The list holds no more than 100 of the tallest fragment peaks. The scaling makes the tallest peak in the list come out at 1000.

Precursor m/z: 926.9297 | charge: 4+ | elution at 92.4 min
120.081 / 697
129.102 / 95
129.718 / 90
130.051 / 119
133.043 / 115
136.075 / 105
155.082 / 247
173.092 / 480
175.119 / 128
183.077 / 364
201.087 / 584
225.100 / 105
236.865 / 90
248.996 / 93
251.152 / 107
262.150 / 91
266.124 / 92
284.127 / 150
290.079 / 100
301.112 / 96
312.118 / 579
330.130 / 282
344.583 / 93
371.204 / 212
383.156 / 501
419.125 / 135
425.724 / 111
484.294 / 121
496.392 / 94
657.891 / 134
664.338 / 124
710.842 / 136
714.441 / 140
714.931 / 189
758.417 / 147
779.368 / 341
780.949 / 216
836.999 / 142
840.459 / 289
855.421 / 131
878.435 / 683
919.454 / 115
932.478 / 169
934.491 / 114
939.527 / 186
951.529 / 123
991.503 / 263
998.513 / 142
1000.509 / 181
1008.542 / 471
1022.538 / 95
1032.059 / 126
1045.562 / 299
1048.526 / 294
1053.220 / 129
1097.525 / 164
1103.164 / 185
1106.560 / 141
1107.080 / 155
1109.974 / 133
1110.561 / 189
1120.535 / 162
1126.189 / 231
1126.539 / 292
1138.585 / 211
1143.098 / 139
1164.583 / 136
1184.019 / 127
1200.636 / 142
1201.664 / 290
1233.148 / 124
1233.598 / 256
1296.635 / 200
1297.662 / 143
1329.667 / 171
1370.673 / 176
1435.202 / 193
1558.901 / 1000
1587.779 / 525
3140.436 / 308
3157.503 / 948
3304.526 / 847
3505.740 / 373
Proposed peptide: EAEAFC[Carbamidomethyl]EEFGAHLASFAHIEEENFVNELLHSK, 0.90
Formula: C165H238N42O54S; Calculated monoisotopic mass: 3703.6889 Da; Precursor error: +0.2 ppm; Intensity explained: 41%; Backbone bonds with an ion: 13 of 31; Protein: Secretory phospholipase A2 receptor (PLA2R1, Q13018); Position in protein: 694-725; Species: Homo sapiens; Observed mass: 3703.690 Da; Residues the ladder does not order: E1-A2, C6-F9, G10-A17, H18-I19, N23-F24, N26-L28, H30-K32
Peak labels: 3157.503 -> y27+ | 3304.526 -> y28+ | 120.081 -> imm F | 201.087 -> b2+ | 312.118 -> b3-H2O+ | 1587.779 -> y13+ | 383.156 -> b4-H2O+ | 173.092 -> a2+ | 183.077 -> b2-H2O+ | 3140.436 -> y27-NH3+ | 840.459 -> y7+ | 330.130 -> b3+ | 371.204 -> y3+ | 1296.635 -> y23++ | 939.527 -> y8+ | 1329.667 -> y11+ | 1200.636 -> y10+ | 419.125 -> int. C[Carbamidomethyl]EE | 484.294 -> y4+ | 919.454 -> y15++ | 133.043 -> imm C(cam) | 129.102 -> y1-H2O+ | 266.124 -> int. GAH

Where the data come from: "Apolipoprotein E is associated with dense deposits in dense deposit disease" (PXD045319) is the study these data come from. Taxon: Homo sapiens. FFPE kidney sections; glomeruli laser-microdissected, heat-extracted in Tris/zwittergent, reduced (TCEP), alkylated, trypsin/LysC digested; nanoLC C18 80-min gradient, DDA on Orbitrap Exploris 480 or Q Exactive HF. The digesting enzyme was trypsin.